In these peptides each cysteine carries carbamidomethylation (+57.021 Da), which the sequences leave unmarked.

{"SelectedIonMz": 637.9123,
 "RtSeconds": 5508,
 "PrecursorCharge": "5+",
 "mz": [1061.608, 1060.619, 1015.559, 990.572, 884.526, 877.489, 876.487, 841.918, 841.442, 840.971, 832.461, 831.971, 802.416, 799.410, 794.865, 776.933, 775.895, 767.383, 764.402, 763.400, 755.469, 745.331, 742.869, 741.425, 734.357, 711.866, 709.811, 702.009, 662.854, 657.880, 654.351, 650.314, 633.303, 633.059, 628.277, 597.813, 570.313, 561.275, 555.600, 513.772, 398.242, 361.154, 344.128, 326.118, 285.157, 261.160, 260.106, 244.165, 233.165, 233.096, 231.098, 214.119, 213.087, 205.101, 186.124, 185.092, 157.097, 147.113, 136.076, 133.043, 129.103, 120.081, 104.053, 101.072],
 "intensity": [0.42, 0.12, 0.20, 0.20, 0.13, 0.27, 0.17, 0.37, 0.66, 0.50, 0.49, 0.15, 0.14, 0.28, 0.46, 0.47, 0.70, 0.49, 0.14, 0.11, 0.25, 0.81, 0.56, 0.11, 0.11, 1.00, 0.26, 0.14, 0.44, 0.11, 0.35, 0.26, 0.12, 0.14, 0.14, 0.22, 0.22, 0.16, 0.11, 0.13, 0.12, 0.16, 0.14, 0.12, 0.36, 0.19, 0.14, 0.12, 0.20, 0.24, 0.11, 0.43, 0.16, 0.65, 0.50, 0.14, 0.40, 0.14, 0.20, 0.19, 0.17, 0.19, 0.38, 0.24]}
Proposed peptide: KGDESAACHLWYAVLCGQLAEHEGISKR
Confidence: fairly high, 90%
Modified residues: only the fixed ones
Formula: C137H213N41O43S2
Share of listed intensity explained: 25%
Bonds covered: 9 of 27
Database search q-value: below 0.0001
From protein: Regulator of microtubule dynamics protein 3 (Rmdn3, Q3UJU9)
Location: 315-342
Stretches of unproven order: K1-G2, D3-W11, G17-Q18, A20-R28
Annotation: imm. Q (101.072) | imm. C(cam) (133.043) | imm. Y (136.076) | b(2) (186.124) | y(9)^2+ (513.772) | y(10)^2+ (570.313) | b(11)^2+ (628.277) | y(12)^2+ (662.854) | b(12)^2+ (709.811) | y(13)-NH3^2+ (734.357) | y(13)^2+ (742.869) | b(13)^2+ (745.331) | b(14)^2+ (794.865) | y(14)^2+ (799.410)

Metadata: The sample originates from Mus musculus. Experimental condition: genotype: wild type; health: healthy. Proteolysis: trypsin. Instrument: Q Exactive HF-X, HCD.